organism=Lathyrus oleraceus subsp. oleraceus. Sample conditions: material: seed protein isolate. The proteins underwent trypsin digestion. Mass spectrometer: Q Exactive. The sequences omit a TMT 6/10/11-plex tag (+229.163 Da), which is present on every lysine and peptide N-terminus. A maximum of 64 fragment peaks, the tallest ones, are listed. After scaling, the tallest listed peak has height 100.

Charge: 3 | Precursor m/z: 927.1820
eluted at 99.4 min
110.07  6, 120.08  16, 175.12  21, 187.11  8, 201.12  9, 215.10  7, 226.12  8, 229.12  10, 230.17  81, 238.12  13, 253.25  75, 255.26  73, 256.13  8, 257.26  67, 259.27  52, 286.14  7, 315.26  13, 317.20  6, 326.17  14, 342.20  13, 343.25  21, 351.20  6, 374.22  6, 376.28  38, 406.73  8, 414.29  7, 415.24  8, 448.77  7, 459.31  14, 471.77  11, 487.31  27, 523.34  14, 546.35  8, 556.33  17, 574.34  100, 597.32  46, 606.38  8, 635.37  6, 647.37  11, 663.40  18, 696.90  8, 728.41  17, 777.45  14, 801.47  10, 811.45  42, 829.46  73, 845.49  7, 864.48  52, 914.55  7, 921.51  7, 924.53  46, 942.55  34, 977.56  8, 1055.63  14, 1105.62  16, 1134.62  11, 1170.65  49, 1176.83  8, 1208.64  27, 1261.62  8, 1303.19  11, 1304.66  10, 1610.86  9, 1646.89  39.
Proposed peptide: SGLSPGTLLDVLDLGAISNGM(ox)FK, probability 0.99
Mods: oxidation on M21
Elemental formula: C118[13C]8H209N27[15N]2O38S
Error: -0.1 ppm
Explained intensity: 59%
Protein match: Oxidoreductase glyr1 (KIW84_045388, A0A9D5AX55)
Protein's organism: Pisum sativum
Measured neutral mass: 2778.524 Da
Ions assigned: 376.28 [y1]; 523.34 [y2]; 317.20 [b1]; 374.22 [b2]; 487.31 [b3]; 574.34 [b4]; 728.41 [b6]; 829.46 [b7]; 942.55 [b8]; 1055.63 [b9]; 1170.65 [b10]; 606.38 [y3-CH4SO]; 663.40 [y4-CH4SO]; 777.45 [y5-CH4SO]; 864.48 [y6-CH4SO]; 977.56 [y7-CH4SO]; 1105.62 [y9-CH4SO]; 556.33 [b4-H2O]; 811.45 [b7-H2O]; 924.53 [b8-H2O]; 459.31 [a3]; 546.35 [a4]; 801.47 [a7]; 914.55 [a8]; 921.51 [prec-NH3 3+]; 238.12 [int. PGT-H2O]; 256.13 [int. PGT]; 286.14 [int. DLG]; 342.20 [int. LLD]; 597.32 [int. PGTLLD]; 120.08 [imm F]; 230.17 [cleaved tag]